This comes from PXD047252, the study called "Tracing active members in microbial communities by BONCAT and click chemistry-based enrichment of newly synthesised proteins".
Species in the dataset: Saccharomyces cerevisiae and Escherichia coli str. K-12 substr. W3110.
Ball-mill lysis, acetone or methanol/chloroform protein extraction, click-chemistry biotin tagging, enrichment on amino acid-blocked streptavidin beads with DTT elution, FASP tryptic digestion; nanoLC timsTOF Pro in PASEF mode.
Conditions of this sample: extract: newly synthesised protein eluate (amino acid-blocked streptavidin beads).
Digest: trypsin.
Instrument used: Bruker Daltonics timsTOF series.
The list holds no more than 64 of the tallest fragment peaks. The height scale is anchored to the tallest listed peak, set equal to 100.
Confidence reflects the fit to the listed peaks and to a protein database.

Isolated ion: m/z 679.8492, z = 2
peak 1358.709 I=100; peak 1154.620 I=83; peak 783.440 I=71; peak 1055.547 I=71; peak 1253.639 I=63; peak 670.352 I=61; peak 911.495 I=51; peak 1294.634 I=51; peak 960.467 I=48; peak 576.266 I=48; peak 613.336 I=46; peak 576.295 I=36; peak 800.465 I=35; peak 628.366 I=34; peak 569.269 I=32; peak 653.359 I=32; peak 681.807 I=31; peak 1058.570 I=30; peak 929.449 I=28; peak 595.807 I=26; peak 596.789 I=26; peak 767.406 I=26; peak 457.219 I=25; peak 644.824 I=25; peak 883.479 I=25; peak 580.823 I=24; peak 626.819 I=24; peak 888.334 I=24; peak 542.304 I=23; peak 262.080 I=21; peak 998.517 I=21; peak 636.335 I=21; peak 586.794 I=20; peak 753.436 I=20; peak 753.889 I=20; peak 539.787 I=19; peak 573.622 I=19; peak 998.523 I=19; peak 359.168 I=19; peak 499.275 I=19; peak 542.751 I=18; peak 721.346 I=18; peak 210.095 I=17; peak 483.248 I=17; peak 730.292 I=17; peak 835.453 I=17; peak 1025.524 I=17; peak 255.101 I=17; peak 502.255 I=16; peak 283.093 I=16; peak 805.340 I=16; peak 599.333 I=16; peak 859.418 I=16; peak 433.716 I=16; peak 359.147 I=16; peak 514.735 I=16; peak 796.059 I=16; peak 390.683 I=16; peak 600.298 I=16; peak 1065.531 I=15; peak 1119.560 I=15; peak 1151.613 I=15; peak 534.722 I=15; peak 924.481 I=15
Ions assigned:
- y_6, 576.266
- b_6, 542.304
- b_7, 670.352
- b_8, 783.440
- b_9, 911.495
- b_10, 998.523
- b_11, 1055.547
- b_12, 1154.620
- b_13-NH3(2+), 626.819
Assignment: GLKAGDQIQSGVDA
Reliability: 0.99
Molecular formula: C56H95N17O22 | Precursor error: +0.1 ppm | Share of listed intensity explained: 25% | Cleavages seen: 7 of 13 | Source protein: Large ribosomal subunit protein uL2 (rplB, P60424) | Residues: 109-122 | Species: Escherichia coli | Specificity: one end was not made by the enzyme